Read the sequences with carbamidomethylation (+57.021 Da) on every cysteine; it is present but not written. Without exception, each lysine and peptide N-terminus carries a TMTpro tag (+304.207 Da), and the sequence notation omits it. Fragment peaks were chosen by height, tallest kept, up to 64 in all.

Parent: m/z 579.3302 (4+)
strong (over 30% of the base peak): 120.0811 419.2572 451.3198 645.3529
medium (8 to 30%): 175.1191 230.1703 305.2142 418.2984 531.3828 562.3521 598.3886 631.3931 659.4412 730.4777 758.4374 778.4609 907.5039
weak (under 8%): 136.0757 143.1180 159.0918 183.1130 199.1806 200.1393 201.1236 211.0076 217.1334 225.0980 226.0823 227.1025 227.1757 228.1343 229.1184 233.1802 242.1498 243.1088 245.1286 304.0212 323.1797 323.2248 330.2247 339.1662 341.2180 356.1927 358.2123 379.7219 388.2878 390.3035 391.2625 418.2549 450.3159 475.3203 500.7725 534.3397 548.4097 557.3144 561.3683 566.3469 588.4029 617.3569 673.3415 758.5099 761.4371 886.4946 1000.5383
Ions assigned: y1 +K (451.3198), y2 +F (598.3886), b1 +N (419.2572), b3 +PE (645.3529), b4 +L (758.4374), b5 +Q (886.4946), b6 +N (1000.5383), a1 (391.2625), a3 (617.3569), LL-CO internal (199.1806), NL-CO internal (200.1393), LD-CO internal (201.1236), PE internal (227.1025), LL internal (227.1757), NL internal (228.1343), LD internal (229.1184), LQ internal (242.1498), QN internal (243.1088), NLL internal (341.2180), LQN internal (356.1927), F immonium (120.0811), tag ion (305.2142)
What it could be:
* NPELQNLLLDDFFK (prob. 99%)
Molecular formula: C95[13C]14H170N20[15N]4O30 | Precursor mass error: +2.2 ppm | Matched intensity: 54% | Bond coverage: 7 of 13 | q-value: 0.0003 | Observed mass: 2313.292 Da

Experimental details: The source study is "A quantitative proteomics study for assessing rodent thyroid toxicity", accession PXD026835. Species: Rattus norvegicus. Sample conditions: strain: Wistar (RjHan:WI), male; material: liver; fraction: 1. Protein cleavage by trypsin. The instrument in this experiment was Q Exactive HF; ions were fragmented by HCD.